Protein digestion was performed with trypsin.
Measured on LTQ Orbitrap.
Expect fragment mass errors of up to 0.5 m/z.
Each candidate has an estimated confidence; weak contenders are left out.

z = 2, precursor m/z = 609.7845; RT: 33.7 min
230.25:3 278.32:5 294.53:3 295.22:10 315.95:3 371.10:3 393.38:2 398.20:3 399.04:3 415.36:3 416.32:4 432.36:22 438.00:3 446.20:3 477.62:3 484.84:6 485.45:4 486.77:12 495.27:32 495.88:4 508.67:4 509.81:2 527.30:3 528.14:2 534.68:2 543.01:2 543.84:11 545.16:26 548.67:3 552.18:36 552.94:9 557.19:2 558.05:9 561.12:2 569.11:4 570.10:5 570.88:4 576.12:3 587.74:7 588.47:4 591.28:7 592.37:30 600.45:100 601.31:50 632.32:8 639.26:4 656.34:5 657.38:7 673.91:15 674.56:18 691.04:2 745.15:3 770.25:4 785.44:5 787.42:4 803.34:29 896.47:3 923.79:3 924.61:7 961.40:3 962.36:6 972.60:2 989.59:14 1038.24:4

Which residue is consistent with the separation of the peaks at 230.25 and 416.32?
Peak-to-peak difference 186.07; matches tryptophan (W), residue mass 186.08.

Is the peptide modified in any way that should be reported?
Yes, it is modified: a heavy SILAC label on R9.

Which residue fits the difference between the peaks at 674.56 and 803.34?
A gap of 128.78 fits glutamate (E), residue mass 129.04.

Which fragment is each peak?
295.22 y2; 432.36 y3; 674.56 y5; 803.34 y6; 989.59 y7; 495.27 y7++; 552.18 y8++; 230.25 b2; 416.32 b3; 787.42 b6; 924.61 b7; 785.44 y6-H2O; 398.20 b3-H2O; 399.04 b3-NH3; 770.25 b6-NH3; 545.16 b4 or y4; 600.45 precursor-H2O++

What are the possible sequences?
- DNWEELHNR[Label:13C(6)] (0.99)